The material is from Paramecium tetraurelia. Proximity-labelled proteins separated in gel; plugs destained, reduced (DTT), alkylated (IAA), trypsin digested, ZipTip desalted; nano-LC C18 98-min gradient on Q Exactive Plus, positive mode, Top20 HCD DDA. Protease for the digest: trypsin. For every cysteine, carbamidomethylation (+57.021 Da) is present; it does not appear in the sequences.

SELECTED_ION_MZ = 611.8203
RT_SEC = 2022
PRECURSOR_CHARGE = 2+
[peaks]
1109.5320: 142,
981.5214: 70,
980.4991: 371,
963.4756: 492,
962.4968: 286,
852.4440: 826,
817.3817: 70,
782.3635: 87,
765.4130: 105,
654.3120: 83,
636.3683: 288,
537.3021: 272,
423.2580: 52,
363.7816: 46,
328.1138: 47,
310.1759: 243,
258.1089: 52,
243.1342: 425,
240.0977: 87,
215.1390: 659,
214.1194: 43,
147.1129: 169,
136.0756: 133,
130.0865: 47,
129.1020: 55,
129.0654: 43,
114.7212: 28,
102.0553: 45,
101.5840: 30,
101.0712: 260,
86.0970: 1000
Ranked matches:
1. IEQSEVNLYK - confident
Mods: none
Molecular formula: C54H87N13O19
Calculated monoisotopic mass: 1221.6241 Da
Error: +1.6 ppm
Cleavages seen: 9 of 9
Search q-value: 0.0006
Precursor neutral mass: 1221.626 Da
Matched peaks: imm. L/I = 86.0970; imm. Q = 101.0712; imm. E = 102.0553; y_1-H2O = 129.1020; y_1-NH3 = 130.0865; imm. Y = 136.0756; y_1 = 147.1129; internal VN = 214.1194; a_2 = 215.1390; internal EQ-H2O = 240.0977; b_2 = 243.1342; internal EQ = 258.1089; y_2 = 310.1759; y_3 = 423.2580; y_4 = 537.3021; y_5 = 636.3683; y_6 = 765.4130; b_7-H2O = 782.3635; y_7 = 852.4440; y_8-H2O = 962.4968; y_8-NH3 = 963.4756; y_8 = 980.4991; y_9 = 1109.5320